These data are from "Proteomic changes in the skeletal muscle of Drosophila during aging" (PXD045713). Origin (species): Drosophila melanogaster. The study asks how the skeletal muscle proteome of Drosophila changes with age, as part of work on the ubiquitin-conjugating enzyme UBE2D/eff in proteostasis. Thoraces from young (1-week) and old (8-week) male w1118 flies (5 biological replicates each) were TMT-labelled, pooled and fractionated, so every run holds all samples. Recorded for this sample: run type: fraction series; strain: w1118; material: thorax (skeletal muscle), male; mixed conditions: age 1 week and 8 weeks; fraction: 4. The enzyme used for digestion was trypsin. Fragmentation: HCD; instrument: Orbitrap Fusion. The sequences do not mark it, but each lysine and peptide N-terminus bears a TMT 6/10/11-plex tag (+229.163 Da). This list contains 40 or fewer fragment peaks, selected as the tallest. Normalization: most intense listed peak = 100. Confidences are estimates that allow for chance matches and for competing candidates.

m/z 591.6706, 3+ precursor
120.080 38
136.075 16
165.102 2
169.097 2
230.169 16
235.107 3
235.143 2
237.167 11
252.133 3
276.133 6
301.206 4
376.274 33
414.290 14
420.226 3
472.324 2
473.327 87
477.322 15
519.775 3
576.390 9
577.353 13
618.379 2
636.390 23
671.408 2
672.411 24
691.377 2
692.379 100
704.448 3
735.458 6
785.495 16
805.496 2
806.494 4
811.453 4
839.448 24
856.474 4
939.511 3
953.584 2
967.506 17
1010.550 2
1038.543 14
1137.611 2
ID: ALYDFQAVYPK [0.99]
Mods: only the fixed ones; Elemental formula: C80[13C]8H131N15[15N]2O21; Monoisotopic mass: 1771.9915 Da; Precursor error: -0.8 ppm; Backbone bonds with an ion: 10 of 10; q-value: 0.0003; Protein match: LD35927p (Dmel\CG2258, Q9W3K6); Protein positions: 4-14; Measured neutral mass: 1771.990 Da
Assigned peaks: imm. F 120.080 | imm. Y 136.075 | intact tag 230.169 | y2++ 237.167 | int(FQ) 276.133 | b1 301.206 | y1 376.274 | b2 414.290 | y2 473.327 | b3 577.353 | y3-H2O 618.379 | y3 636.390 | b4 692.379 | y4 735.458 | y5 806.494 | a5 811.453 | b5 839.448 | a6 939.511 | b6 967.506 | a7 1010.550 | b7 1038.543 | b8 1137.611